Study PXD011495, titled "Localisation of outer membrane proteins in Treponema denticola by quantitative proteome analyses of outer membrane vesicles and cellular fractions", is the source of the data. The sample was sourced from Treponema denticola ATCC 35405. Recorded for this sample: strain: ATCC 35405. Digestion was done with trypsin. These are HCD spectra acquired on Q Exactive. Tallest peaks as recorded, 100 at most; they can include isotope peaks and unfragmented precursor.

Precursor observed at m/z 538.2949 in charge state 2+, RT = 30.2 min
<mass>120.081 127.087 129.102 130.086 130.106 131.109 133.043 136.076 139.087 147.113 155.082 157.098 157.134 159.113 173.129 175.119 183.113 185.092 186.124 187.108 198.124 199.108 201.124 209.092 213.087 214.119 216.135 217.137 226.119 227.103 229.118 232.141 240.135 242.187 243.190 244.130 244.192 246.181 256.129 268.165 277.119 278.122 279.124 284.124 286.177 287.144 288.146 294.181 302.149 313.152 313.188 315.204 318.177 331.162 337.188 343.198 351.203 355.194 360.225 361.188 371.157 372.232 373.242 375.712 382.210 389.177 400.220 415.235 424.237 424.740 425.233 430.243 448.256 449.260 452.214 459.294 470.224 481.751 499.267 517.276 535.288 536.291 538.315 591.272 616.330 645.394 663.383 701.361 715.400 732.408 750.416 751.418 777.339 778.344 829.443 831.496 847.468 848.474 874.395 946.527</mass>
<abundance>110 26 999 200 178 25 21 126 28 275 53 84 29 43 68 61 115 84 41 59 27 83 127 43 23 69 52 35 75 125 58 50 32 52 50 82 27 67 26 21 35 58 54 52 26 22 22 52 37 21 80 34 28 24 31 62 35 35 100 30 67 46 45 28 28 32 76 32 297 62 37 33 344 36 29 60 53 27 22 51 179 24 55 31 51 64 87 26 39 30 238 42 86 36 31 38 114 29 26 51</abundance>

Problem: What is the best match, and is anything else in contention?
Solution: LDPSKSPGFK (confident)

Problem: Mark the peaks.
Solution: 147.113 y1, 294.181 y2, 351.203 y3, 448.256 y4, 535.288 y5, 663.383 y6, 750.416 y7, 375.712 y7++, 847.468 y8, 424.237 y8++, 481.751 y9++, 229.118 b2, 129.102 y1-H2O, 130.086 y1-NH3, 430.243 y4-H2O, 517.276 y5-H2O, 732.408 y7-H2O, 415.235 y8-H2O++, 201.124 a2, 302.149 int PGF, 313.188 int PSK, 400.220 int PSKS, 120.081 Imm-F, 130.106 y1-H2O 13C, 131.109 y1-H2O 13C2, 424.740 y8++ 13C, 449.260 y4 13C, 536.291 y5 13C, 751.418 y7 13C, 848.474 y8 13C
Probable co-eluting peptide: KDSVSVVNVK (2+), giving 244.130 b2, 246.181 y2, 331.162 b3, 360.225 y3, 459.294 y4, 616.330 b6, 645.394 y6, 715.400 b7, 829.443 b8, 831.496 y8, 946.527 y9